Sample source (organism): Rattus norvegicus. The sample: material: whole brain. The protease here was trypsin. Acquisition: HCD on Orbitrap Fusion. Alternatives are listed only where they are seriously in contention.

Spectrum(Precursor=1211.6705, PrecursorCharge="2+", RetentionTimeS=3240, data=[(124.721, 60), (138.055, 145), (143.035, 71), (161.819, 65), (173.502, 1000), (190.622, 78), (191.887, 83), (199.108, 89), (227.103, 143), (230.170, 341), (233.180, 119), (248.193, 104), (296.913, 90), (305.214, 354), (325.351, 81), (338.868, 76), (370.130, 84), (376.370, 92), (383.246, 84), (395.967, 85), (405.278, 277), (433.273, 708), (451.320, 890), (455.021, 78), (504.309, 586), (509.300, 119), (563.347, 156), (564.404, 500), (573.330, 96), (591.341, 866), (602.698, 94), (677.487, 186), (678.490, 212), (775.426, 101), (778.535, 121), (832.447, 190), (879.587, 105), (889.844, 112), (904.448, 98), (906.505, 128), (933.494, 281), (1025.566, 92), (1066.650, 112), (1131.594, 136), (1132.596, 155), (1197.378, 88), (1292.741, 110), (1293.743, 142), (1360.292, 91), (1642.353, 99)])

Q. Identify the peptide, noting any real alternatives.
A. (+304.21)-QASPSGTPTPEADTTLLK(+304.21) [0.99]

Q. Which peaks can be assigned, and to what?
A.
mz,ion
451.320,y1
591.341,b3
433.273,b1
504.309,b2
564.404,y2
305.214,intact tag
933.494,b7
405.278,a1
832.447,b6
677.487,y3
563.347,a3
1132.596,b9 iso1
227.103,internal PE
1131.594,b9
778.535,y4
879.587,y5
775.426,b5
573.330,b3-H2O
199.108,internal TP